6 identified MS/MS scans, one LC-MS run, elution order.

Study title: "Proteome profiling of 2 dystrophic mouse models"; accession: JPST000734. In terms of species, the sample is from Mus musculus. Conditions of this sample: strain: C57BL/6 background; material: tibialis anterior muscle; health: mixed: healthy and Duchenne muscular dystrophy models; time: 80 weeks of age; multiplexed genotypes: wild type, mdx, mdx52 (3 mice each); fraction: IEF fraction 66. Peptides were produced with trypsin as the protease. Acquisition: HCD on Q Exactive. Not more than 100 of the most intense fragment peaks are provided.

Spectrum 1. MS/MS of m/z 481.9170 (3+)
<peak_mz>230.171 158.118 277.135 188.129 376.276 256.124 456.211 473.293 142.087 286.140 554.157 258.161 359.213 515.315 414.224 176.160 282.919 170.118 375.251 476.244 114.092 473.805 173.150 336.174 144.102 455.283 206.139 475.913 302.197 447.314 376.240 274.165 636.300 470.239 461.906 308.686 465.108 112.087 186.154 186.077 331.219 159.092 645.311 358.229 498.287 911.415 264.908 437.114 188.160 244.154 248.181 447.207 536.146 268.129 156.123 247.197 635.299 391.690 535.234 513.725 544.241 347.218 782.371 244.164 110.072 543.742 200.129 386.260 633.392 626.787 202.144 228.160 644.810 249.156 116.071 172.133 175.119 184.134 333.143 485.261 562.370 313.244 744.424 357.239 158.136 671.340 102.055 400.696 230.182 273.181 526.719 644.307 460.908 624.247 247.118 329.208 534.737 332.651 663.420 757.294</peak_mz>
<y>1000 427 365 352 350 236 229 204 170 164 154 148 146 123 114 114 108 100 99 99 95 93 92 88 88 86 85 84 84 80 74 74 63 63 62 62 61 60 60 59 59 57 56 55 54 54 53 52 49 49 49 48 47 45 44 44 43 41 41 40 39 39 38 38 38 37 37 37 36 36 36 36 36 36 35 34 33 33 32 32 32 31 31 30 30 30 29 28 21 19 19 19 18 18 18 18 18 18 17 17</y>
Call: (tmt)-EREEWAK(tmt) with a calcium ion in place of two protons (+37.947 Da) (unlocalised) (prob. 0.90)
From protein: Cytochrome b-c1 complex subunit 7 (Uqcrb, Q9D855)
Fragment ions:
tag ion: 230.171
y1: 376.276
y5-H2O++: 456.211
int EE(ca)WA: 554.157
b2++: 258.161
b1: 359.213
b2: 515.315
p-NH3+++: 476.244
p-H2O+++: 475.913
y2: 447.314
y3-NH3++: 308.686
imm. R-NH3: 112.087
a1: 331.219
imm. W: 159.092
b2-NH3: 498.287
y5-H2O: 911.415
y4-H2O++: 391.690
y4-H2O: 782.371
y3: 633.392
b2-H2O++: 249.156
imm. E: 102.055
y4++: 400.696
b6++: 534.737

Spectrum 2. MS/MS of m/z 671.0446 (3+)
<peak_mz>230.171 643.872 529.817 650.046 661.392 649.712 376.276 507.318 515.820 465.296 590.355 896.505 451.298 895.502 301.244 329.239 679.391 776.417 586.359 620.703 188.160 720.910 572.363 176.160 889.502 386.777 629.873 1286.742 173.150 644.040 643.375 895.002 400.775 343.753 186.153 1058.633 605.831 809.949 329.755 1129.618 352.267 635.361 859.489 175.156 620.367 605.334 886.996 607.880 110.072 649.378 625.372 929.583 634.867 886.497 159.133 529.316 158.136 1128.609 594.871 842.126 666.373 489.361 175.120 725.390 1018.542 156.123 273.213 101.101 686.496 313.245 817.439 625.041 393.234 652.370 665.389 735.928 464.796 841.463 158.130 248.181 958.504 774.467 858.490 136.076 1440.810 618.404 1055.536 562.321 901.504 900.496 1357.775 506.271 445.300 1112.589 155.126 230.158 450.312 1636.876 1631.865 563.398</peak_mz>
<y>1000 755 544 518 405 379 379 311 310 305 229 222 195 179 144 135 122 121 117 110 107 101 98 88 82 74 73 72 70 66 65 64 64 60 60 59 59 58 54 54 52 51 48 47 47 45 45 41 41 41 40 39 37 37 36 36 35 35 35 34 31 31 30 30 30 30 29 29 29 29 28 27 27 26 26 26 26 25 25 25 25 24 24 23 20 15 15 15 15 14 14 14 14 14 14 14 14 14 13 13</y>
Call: (tmt)-VK(tmt)NEELDAM(ox)MK(tmt) (prob. 0.99)
Chemical formula: C78[13C]12H154N17[15N]3O26S2
Residues the ladder does not order: none
Fragment ions:
tag ion: 230.171
b7++: 643.872
b5++: 529.817
p-CH4SO+++ isotope: 650.046
y4-CH4SO: 661.392
p-CH4SO+++: 649.712
y1: 376.276
y2: 507.318
b4++: 465.296
y3-CH4SO: 590.355
a1: 301.244
b1: 329.239
b8++: 679.391
y5-CH4SO: 776.417
b6++: 586.359
y6-CH4SO: 889.502
b7: 1286.742
b3++: 400.775
b2++: 343.753
b5: 1058.633
b7-NH3++: 635.361
b4: 929.583
b7-H2O++: 634.867
y4: 725.390
y7-CH4SO: 1018.542
b2: 686.496
b9-CH4SO: 1440.810
b8: 1357.775

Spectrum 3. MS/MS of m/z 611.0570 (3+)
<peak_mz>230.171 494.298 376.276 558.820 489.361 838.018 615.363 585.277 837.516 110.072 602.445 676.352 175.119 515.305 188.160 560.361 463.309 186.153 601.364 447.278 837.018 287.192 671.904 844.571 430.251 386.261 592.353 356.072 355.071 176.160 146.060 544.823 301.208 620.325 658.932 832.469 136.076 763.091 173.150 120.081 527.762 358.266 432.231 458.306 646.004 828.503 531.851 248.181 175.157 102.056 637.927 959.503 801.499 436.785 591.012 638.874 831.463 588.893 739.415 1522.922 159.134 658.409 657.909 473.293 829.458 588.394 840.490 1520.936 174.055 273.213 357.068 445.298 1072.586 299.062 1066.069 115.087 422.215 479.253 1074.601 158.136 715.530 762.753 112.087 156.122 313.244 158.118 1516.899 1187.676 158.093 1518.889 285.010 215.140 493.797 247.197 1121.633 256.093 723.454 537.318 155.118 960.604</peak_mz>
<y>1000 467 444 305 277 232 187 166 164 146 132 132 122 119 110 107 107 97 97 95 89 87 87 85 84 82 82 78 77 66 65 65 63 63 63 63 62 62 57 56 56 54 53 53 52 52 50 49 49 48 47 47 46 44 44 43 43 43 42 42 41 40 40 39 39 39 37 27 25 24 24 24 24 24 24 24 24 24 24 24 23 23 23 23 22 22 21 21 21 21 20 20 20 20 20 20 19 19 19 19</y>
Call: (tmt)-GVEK(tmt)DEIILK(tmt) (prob. 0.99)
Chemical formula: C75[13C]12H150N15[15N]3O23
From protein: Titin (Ttn, A2ASS6)
Residues the ladder does not order: none
Fragment ions:
tag ion: 230.171
b5++: 494.298
y1: 376.276
b6++: 558.820
y2: 489.361
b7++: 615.363
y3: 602.445
b3: 515.305
b1: 287.192
b8++: 671.904
y5: 844.571
b2: 386.261
y7++: 658.932
y4++: 358.266
imm. E: 102.056
b4++: 436.785
y4: 715.530
y8++: 723.454

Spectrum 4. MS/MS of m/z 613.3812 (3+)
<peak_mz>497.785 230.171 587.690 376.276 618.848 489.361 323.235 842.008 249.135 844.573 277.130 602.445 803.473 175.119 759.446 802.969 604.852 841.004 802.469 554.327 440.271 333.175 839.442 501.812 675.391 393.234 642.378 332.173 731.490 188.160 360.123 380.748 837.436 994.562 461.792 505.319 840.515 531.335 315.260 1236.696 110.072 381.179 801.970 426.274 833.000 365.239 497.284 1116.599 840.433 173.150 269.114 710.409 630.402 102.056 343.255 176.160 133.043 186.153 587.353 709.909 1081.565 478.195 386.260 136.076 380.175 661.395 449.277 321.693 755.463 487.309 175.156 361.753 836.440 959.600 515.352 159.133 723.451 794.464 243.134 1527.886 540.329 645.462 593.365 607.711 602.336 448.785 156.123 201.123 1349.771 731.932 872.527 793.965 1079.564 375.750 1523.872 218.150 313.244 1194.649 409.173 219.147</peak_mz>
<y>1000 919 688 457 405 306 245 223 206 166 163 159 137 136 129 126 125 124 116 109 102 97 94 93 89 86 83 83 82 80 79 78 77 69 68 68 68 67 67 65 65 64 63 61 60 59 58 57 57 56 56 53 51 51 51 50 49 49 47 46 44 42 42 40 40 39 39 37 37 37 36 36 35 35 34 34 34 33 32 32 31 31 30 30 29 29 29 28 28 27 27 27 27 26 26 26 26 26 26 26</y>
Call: (tmt)-YK(tmt)EDLQ(deam)ILK(tmt) (prob. 0.99)
Chemical formula: C77[13C]12H147N14[15N]3O23
From protein: Nebulin (Neb, A0A571BF58)
Residues the ladder does not order: none
Fragment ions:
b4++: 497.785
tag ion: 230.171
y1: 376.276
b6++: 618.848
y2: 489.361
y5: 844.573
y3: 602.445
b5++: 554.327
b3++: 440.271
b7++: 675.391
b1: 393.234
y4: 731.490
b4: 994.562
b6: 1236.696
a1: 365.239
imm. E: 102.056
imm. Y: 136.076
y6: 959.600
y8++: 723.451
p-NH3+++: 607.711
int K(tmt)ED: 602.336
b7: 1349.771
b8++: 731.932
b2++: 375.750

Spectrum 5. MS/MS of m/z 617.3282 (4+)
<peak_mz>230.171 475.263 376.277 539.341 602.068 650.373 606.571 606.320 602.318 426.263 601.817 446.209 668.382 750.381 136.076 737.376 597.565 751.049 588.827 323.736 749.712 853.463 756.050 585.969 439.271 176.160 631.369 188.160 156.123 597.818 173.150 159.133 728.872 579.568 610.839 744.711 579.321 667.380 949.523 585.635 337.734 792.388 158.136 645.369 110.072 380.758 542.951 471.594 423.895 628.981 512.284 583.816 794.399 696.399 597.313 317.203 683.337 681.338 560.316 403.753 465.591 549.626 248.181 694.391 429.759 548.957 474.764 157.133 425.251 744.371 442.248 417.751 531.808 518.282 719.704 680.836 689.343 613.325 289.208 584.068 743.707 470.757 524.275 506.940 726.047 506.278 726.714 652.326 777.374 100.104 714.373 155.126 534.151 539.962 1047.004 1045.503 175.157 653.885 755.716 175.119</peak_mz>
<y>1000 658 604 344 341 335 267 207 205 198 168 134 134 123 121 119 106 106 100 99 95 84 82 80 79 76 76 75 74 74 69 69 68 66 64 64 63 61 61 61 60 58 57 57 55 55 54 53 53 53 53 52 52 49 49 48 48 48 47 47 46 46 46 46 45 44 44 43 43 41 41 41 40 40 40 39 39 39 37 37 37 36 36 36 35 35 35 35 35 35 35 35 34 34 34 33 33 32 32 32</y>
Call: (tmt)-SK(tmt)C(cam)DITGLIEGQEYK(tmt) with a calcium ion in place of two protons (+37.947 Da) (unlocalised) (prob. 0.90)
From protein: Titin (Ttn, A2ASS6)
Fragment ions:
tag ion: 230.171
b4++: 475.263
y1: 376.277
y2: 539.341
y3-H2O: 650.373
y3: 668.382
y11-H2O++: 750.381
imm. Y: 136.076
y5: 853.463
b7++: 610.839
b8++: 667.380
b4: 949.523
b2++: 337.734
b1: 317.203
b3++: 417.751
b5++: 531.808
a1: 289.208
y9++: 652.326

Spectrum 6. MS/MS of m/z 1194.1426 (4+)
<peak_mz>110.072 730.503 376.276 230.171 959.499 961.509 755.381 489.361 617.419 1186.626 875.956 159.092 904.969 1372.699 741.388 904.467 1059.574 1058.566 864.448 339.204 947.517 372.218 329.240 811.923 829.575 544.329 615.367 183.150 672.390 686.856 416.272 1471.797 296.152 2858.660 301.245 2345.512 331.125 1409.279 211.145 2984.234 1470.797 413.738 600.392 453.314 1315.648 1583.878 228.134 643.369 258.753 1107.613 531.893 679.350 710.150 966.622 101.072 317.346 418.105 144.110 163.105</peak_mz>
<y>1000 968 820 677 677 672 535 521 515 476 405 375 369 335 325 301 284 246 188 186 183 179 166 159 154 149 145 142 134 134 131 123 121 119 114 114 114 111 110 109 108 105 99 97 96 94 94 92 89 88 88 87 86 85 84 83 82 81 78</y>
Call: (tmt)-VSQAGATDVQWHLQGLPLQSNEVTEVAVLADGC(cam)THVLQLK(tmt) via the M+3 peak (prob. 0.90) or (tmt)-VSQAGATDVQWHLQGLPLQSN(deam)EVTEVAVLADGC(cam)THVLQLK(tmt) via the M+2 peak (prob. 0.05)
Either deamidation, or the instrument picked a heavier isotope.
Chemical formula: C204[13C]8H343N55[15N]2O65S
From protein: Obscurin (Obscn, A2AAJ9)
Residues the ladder does not order: A6-D8, L16-V28, A30-T34
Fragment ions for the first candidate:
imm. H: 110.072
y4: 730.503
y1: 376.276
tag ion: 230.171
b8: 959.499
b12++: 755.381
y2: 489.361
y3: 617.419
b10: 1186.626
b14++: 875.956
imm. W: 159.092
b15++ isotope: 904.969
b11: 1372.699
b15++: 904.467
b9 isotope: 1059.574
b9: 1058.566
int PLQ: 339.204
b1: 329.240
b13++: 811.923
y5: 829.575
b3: 544.329
b4: 615.367
int LP-CO: 183.150
b5: 672.390
b2: 416.272
y11 isotope: 1471.797
a1: 301.245
int SNE: 331.125
int LP: 211.145
y11: 1470.797
y3-NH3: 600.392
y12: 1583.878
int VQ: 228.134
y6: 966.622
imm. Q: 101.072